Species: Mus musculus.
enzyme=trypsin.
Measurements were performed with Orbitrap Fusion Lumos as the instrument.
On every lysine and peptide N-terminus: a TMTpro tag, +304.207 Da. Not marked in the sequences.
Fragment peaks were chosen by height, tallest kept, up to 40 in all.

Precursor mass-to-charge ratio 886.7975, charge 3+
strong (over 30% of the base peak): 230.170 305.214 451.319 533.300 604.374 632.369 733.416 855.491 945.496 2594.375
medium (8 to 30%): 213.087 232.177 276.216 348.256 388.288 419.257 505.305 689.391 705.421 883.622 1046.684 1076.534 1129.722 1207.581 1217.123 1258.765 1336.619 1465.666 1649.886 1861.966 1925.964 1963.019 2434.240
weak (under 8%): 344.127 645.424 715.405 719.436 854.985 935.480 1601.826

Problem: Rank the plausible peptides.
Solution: NNVTPDMMEEM[+15.9949]YKK, very strong, 98%

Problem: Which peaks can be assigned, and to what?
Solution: 451.319 y1+ | 883.622 y2+ | 1046.684 y3+ | 1925.964 y10+ | 419.257 b1+ | 533.300 b2+ | 632.369 b3+ | 733.416 b4+ | 945.496 b6+ | 1076.534 b7+ | 1207.581 b8+ | 1336.619 b9+ | 1465.666 b10+ | 1129.722 y4-CH4SO+ | 1258.765 y5-CH4SO+ | 1649.886 y8-CH4SO+ | 1861.966 y10-CH4SO+ | 1963.019 y11-CH4SO+ | 715.405 b4-H2O+ | 505.305 a2+ | 604.374 a3+ | 705.421 a4+ | 213.087 internal PD | 344.127 internal PDM | 305.214 cleaved tag

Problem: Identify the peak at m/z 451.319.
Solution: m/z 451.319 represents y1+, namely the last residue (K), charge 1+.

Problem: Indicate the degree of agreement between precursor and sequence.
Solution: m/z (calc) = 886.7968; error = +0.8 ppm.

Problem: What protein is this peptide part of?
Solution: Large ribosomal subunit protein uL18 (Rpl5, P47962), residues 229 to 242.

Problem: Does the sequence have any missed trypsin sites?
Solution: Count: 1. Location: after K13.